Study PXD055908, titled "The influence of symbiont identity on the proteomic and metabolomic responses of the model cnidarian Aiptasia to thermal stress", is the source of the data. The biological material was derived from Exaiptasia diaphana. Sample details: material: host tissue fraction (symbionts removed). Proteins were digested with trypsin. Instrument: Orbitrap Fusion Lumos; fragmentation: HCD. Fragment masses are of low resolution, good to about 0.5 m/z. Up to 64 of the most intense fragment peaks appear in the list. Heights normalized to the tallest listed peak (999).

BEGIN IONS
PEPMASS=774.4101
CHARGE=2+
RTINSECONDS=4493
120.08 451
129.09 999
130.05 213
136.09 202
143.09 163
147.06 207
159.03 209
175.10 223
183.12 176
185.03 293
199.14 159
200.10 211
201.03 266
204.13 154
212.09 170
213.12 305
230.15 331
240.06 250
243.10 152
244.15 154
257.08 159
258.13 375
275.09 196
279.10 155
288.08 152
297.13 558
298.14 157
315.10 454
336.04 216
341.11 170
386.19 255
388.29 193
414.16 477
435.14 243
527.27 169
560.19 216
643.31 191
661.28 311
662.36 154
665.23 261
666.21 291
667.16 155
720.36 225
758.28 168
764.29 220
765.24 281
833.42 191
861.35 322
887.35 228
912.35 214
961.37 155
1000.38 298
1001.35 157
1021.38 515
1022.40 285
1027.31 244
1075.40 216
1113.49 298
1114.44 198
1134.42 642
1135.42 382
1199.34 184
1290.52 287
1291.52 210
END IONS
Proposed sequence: [Carbamidomethyl]-VTGVLC[Carbamidomethyl]SLTGDLAGK 70%
Precursor neutral mass: 1546.806 Da
Assigned peaks: 129.09 (a1 or y1-H2O), 147.06 (y1), 204.13 (y2), 230.15 (a2), 240.06 (b2-H2O), 257.08 (y3-H2O), 258.13 (b2), 275.09 (y3), 297.13 (b3-H2O), 315.10 (b3), 386.19 (a4), 388.29 (y4), 414.16 (b4), 527.27 (b5), 560.19 (y6), 643.31 (y7-H2O), 661.28 (y7), 662.36 (y7 isotope), 765.24 (prec-H2O 2+), 861.35 (y9), 887.35 (b8), 1021.38 (y10), 1022.40 (y10 isotope), 1134.42 (y11), 1135.42 (y11 isotope), 1290.52 (y13), 1291.52 (y13 isotope)